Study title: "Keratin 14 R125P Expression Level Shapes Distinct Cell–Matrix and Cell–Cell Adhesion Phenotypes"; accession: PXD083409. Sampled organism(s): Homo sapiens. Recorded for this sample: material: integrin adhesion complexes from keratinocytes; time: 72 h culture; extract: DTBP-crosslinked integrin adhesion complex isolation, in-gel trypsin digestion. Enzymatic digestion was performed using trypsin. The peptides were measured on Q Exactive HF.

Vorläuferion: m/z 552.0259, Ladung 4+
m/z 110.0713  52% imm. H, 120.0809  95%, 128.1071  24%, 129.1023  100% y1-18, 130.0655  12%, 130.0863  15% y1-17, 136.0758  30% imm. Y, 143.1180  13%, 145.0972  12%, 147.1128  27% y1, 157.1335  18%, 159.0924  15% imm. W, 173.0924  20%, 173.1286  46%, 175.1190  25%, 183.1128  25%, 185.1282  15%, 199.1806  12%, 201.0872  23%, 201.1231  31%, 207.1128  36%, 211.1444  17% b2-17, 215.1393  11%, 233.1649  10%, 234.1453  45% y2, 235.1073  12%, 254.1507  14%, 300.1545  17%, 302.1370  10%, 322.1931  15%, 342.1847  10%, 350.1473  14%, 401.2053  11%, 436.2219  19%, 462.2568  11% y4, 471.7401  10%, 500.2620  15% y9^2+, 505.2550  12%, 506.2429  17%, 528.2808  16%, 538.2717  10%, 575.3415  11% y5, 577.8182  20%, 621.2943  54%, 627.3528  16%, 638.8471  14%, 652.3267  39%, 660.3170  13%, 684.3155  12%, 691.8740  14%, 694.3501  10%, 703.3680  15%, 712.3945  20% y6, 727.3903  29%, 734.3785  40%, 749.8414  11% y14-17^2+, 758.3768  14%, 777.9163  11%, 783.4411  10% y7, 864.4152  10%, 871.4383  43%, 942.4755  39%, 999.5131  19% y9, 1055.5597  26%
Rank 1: VKYWIQGDSESEAHLLDSK
Conf.: 0.90
Molecular formula: C98H149N25O33
Theoretical neutral mass: 2204.0750 Da
Bond coverage: 7 of 18
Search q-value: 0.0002
Source protein: Integrin beta-4 (ITGB4, P16144)
Neutral mass: 2204.074 Da
Order taken from the database: V1-E10, S11-E12, L16-D17